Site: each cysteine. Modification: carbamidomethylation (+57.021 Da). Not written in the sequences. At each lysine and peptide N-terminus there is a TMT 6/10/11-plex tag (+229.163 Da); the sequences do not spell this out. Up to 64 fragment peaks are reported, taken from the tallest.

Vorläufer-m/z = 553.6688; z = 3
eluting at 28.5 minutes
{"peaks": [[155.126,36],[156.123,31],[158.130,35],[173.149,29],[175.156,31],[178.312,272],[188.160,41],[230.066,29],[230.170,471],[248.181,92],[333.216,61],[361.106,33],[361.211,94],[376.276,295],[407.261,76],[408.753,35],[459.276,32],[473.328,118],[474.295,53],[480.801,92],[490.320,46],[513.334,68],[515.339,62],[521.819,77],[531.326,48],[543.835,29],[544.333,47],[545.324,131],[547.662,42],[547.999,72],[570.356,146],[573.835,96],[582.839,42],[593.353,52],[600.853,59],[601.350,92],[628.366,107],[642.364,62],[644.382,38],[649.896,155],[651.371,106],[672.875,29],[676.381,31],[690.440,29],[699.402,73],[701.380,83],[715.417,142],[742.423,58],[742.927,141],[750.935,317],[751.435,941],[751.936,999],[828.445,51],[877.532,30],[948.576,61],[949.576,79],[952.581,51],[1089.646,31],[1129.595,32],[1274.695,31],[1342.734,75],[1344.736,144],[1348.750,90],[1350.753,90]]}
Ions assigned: 230.17: cleaved tag, 333.22: a_1+, 361.21: b_1+, 376.28: y_1+, 474.30: b_2+, 480.80: b_4++, 513.33: y_2+, 545.32: b_5++, 547.66: precursor-H2O+++, 548.00: precursor-H2O+++ isotope, 570.36: y_3+, 573.84: b_6++, 593.35: y_6++, 642.36: b_7++, 649.90: y_7++, 699.40: y_4+, 828.45: y_5+, 1089.65: b_5+
Peptide matches:
  MLKEEGHK - 99%
Modified residues: only the fixed ones | Elemental formula: C65[13C]12H130N15[15N]3O19S | Monoisotopic mass: 1657.9794 Da | Matched intensity: 29% | Backbone bonds with an ion: 7 of 7 | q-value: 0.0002 | Precursor neutral mass: 1657.985 Da

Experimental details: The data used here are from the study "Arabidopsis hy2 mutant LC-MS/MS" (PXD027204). Organism of origin: Arabidopsis thaliana. Seedlings lysed in urea/SDS buffer, FASP digestion, TMT6 labelling, offline pre-fractionation on Ultimate 3000, nano-LC-MS/MS on Orbitrap Fusion Lumos with EASY-nLC; Proteome Discoverer 2.1 and Scaffold Q+. Digestion: trypsin. Instrument and fragmentation method: Orbitrap Fusion Lumos, HCD.